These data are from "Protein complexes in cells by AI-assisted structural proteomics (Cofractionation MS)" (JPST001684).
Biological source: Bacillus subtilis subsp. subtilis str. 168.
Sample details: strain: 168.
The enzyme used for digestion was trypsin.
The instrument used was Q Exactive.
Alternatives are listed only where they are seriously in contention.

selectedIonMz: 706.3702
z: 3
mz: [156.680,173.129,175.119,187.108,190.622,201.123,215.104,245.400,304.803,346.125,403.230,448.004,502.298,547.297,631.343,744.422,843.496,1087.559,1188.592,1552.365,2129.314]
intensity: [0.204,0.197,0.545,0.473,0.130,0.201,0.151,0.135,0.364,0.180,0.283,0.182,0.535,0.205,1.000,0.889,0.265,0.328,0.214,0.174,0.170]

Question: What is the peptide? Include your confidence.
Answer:
1. ISSIEASQITDEVIEVLDR | 0.99

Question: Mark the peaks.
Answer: y1 = 175.119, y3 = 403.230, y4 = 502.298, y5 = 631.343, y6 = 744.422, y7 = 843.496, y9 = 1087.559, y10 = 1188.592, b2 = 201.123, a2 = 173.129, int. TDE = 346.125

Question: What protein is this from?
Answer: Threonylcarbamoyladenosine tRNA methylthiotransferase MtaB (mtaB, P54462), residues 230 to 248.

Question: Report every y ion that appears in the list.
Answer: y1, y3, y4, y5, y6, y7, y9 and y10.